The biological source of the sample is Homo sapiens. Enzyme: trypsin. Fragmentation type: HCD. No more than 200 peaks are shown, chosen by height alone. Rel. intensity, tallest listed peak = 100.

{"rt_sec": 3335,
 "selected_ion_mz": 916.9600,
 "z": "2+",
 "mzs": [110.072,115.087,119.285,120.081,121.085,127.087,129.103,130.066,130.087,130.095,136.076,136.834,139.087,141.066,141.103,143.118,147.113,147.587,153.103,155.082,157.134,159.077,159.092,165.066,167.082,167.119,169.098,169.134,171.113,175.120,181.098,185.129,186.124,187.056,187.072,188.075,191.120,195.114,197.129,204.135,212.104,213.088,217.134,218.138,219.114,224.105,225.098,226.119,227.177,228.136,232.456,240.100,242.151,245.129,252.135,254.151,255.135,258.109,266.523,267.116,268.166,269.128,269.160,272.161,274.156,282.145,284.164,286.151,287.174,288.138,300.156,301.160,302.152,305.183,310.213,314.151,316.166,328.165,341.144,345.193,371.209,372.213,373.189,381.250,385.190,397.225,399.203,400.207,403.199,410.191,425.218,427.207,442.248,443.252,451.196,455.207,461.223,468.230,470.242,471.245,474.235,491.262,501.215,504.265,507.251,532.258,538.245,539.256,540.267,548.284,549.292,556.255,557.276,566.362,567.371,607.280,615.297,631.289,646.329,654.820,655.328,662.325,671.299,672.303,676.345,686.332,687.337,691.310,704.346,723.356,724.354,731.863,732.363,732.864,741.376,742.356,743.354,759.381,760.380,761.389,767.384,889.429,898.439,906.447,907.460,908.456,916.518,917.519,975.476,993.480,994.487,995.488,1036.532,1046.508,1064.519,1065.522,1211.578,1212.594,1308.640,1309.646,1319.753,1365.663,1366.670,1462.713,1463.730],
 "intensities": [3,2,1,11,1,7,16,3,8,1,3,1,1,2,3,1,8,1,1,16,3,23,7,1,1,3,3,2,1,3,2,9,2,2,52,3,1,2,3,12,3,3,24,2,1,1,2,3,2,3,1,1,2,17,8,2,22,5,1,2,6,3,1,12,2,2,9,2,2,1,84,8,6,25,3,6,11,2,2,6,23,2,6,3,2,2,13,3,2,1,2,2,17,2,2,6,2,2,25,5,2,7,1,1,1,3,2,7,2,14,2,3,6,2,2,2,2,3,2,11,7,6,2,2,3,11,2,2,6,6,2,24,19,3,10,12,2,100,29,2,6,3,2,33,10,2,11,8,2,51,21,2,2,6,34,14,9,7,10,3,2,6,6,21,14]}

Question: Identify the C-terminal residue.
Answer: Lysine, written K.

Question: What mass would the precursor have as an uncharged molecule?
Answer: First m/z − 1.00728, then × 2: 1831.905 Da.

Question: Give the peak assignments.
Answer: 147.113 y1, 204.135 y2, 305.183 y3, 491.262 y4, 548.284 y5, 662.325 y6, 759.381 y7, 906.447 y8, 993.480 y9, 1064.519 y10, 1211.578 y11, 1308.640 y12, 654.820 y12²⁺, 1365.663 y13, 1462.713 y14, 731.863 y14²⁺, 767.384 y15²⁺, 187.072 b2, 300.156 b3, 129.103 y1-H2O, 130.087 y1-NH3, 186.124 y2-H2O, 287.174 y3-H2O, 474.235 y4-NH3, 741.376 y7-H2O, 742.356 y7-NH3, 889.429 y8-NH3, 975.476 y9-H2O, 1046.508 y10-H2O, 282.145 b3-H2O, 159.077 a2, 272.161 a3, 127.087 int. PG-CO, 141.103 int. AP-CO, 155.082 int. PG, 157.134 int. AL-CO, 169.098 int. AP, 185.129 int. AL, 191.120 int. FA-CO, 212.104 int. PN, 217.134 int. PF-CO, 219.114 int. FA, 226.119 int. APG, 245.129 int. PF, 252.135 int. PGP, 269.128 int. PNG, 288.138 int. WT, 302.152 int. GPF, 316.166 int. PFA, 373.189 int. GPFA, 399.203 int. PGPF, 403.199 int. PFAS, 455.207 int. PNGW, 470.242 int. PGPFA, 556.255 int. PNGWT, 557.276 int. PGPFAS, 120.081 imm(F), 159.092 imm(W), 121.085 imm(F) isotope, 188.075 b2 isotope, 218.138 int. PF-CO isotope, 301.160 b3 isotope, 400.207 int. PGPF isotope, 471.245 int. PGPFA isotope, 549.292 y5 isotope, 655.328 y12²⁺ isotope, 732.363 y14²⁺ isotope, 732.864 y14²⁺ 2nd isotope, 743.354 y7-NH3 isotope, 760.380 y7 isotope, 761.389 y7 2nd isotope, 994.487 y9 isotope, 995.488 y9 2nd isotope, 1065.522 y10 isotope, 1309.646 y12 isotope, 1366.670 y13 isotope

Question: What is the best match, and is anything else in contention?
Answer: DALAPGPFASFPNGWTGK
Probability: 0.90

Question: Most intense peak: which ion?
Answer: Identity of m/z 759.381: y7 - the last 7 residues (PNGWTGK), charge 1+.